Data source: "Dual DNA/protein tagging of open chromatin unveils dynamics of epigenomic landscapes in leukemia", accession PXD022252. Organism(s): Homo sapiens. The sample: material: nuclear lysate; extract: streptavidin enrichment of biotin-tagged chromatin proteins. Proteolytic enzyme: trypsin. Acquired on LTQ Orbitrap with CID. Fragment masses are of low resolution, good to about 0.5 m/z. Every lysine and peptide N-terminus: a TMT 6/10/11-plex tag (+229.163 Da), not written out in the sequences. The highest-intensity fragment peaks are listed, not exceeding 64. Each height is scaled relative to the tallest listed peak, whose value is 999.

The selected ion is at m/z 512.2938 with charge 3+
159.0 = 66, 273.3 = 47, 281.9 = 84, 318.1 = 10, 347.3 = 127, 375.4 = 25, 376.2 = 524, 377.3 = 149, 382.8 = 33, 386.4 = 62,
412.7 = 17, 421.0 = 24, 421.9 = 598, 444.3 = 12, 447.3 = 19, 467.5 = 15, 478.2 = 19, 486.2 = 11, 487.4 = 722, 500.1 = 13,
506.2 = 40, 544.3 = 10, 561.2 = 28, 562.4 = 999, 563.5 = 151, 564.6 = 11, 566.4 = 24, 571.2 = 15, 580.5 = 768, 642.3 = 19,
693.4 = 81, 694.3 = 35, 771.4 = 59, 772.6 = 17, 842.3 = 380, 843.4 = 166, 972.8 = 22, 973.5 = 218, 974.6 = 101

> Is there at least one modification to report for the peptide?
None to report.

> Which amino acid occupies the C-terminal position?
Residue: lysine (K).

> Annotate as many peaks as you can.
376.2  y(1)
562.4  y(2)
281.9  y(2)^2
693.4  y(3)
347.3  y(3)^2
382.8  y(4)^2
642.3  b(4)
771.4  b(5)
386.4  b(5)^2
842.3  b(6)
421.9  b(6)^2
973.5  b(7)
487.4  b(7)^2
580.5  b(8)^2
159.0  imm(W)
377.3  y(1) 13C
563.5  y(2) 13C
694.3  y(3) 13C
772.6  b(5) 13C
843.4  b(6) 13C
974.6  b(7) 13C

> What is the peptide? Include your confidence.
TLPTEAMWK
How sure: 0.99

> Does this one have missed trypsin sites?
No missed cleavages.